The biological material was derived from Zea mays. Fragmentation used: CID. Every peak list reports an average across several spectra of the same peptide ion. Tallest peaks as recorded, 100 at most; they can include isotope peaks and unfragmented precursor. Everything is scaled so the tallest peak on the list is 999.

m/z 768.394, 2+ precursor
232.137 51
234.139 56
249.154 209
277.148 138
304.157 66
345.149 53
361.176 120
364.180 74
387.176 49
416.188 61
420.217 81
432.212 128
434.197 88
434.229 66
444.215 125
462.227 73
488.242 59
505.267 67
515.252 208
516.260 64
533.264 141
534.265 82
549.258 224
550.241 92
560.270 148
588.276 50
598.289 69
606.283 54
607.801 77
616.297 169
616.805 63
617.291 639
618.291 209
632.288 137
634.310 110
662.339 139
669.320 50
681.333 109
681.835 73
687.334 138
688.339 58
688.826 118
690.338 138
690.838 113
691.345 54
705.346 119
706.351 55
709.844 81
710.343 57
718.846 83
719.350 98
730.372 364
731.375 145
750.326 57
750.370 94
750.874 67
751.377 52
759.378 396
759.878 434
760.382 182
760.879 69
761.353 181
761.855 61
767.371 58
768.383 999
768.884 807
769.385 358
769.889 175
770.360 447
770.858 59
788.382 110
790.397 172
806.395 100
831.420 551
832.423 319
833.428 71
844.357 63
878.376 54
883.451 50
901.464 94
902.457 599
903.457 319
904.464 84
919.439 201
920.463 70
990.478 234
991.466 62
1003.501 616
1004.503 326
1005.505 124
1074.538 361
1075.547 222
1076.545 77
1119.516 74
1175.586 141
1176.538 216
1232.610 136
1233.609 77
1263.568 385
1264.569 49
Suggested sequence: VGFGTATATLGQAEGR
Match probability: 99%
Identified fragments: 768.383 [p++]; 768.884 [p++ 13C]; 617.291 [y6+]; 1003.501 [y10+]; 902.457 [y9+]; 831.420 [y8+]; 759.878 [p-NH3++]; 759.378 [p-H2O++]; 730.372 [y7+]; 1074.538 [y11+]; 769.385 [p++ 13C2]; 1004.503 [y10+ 13C]; 903.457 [y9+ 13C]; 832.423 [y8+ 13C]; 1075.547 [y11+ 13C]; 618.291 [y6+ 13C]; 515.252 [b6-H2O+]; 760.382 [p-NH3++ 13C]; 769.889 [p++ 13C3]; 616.297 [b7-H2O+]; 560.270 [y5+]; 731.375 [y7+ 13C]; 533.264 [b6+]; 1175.586 [b13+]; 687.334 [b8-H2O+]; 690.338 [y14++]; 1232.610 [y13+]; 432.212 [y4+]; 444.215 [b5-H2O+]; 1005.505 [y10+ 13C2]; 705.346 [b8+]; 690.838 [y14++ 13C]; 634.310 [b7+]; 788.382 [b9-H2O+]; 681.333 [y14-H2O++]; 806.395 [b9+]; 719.350 [y15++ 13C]; 901.464 [b10-H2O+]; 904.464 [y9+ 13C2]; 718.846 [y15++]; 534.265 [b6+ 13C]; 709.844 [y15-H2O++]; 1076.545 [y11+ 13C2]; 1233.609 [y13+ 13C]; 607.801 [y13-H2O++]; 462.227 [b5+]; 681.835 [y14-H2O++ 13C]; 833.428 [y8+ 13C2]; 760.879 [p-NH3++ 13C2]; 505.267 [a6+]; 434.229 [a5+]; 304.157 [b3+]; 516.260 [b6-H2O+ 13C]; 688.339 [b8-H2O+ 13C]; 710.343 [y15-H2O++ 13C]; 706.351 [b8+ 13C]; 691.345 [y14++ 13C2]; 232.137 [y2+]